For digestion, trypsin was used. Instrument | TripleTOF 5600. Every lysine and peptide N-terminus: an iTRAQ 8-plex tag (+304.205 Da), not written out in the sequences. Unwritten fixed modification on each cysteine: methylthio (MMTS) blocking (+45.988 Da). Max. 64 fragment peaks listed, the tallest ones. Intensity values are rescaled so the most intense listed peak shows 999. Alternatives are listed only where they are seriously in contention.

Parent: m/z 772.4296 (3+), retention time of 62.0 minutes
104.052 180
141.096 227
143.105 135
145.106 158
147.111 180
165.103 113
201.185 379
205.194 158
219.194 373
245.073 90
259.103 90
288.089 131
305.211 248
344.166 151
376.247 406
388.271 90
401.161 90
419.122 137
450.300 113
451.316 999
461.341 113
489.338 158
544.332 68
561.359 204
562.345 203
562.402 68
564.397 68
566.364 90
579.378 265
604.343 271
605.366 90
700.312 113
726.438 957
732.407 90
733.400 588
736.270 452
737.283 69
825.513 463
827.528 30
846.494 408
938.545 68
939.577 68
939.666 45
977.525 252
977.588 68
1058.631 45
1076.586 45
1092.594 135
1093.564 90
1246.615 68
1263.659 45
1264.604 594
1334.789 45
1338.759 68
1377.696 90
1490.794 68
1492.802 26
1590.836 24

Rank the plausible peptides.
  ALDELMDGDIIVFQK - almost certain, 99%

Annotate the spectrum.
451.316 -> y1; 579.378 -> y2; 726.438 -> y3; 825.513 -> y4; 1338.759 -> y9; 376.247 -> b1; 489.338 -> b2; 733.400 -> b4; 846.494 -> b5; 977.525 -> b6; 1264.604 -> b9; 1377.696 -> b10; 1490.794 -> b11; 562.345 -> y2-NH3; 1246.615 -> b9-H2O; 461.341 -> a2; 419.122 -> int. MDGD; 104.052 -> M immonium; 305.211 -> whole tag

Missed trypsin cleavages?
Count: 0.

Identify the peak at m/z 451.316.
The ion at m/z 451.316 is y1, corresponding to the last residue (K), charge 1+.

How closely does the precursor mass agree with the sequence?
Computed m/z 772.4307, giving -1.5 ppm error.

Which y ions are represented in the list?
y1, y2, y3, y4 and y9.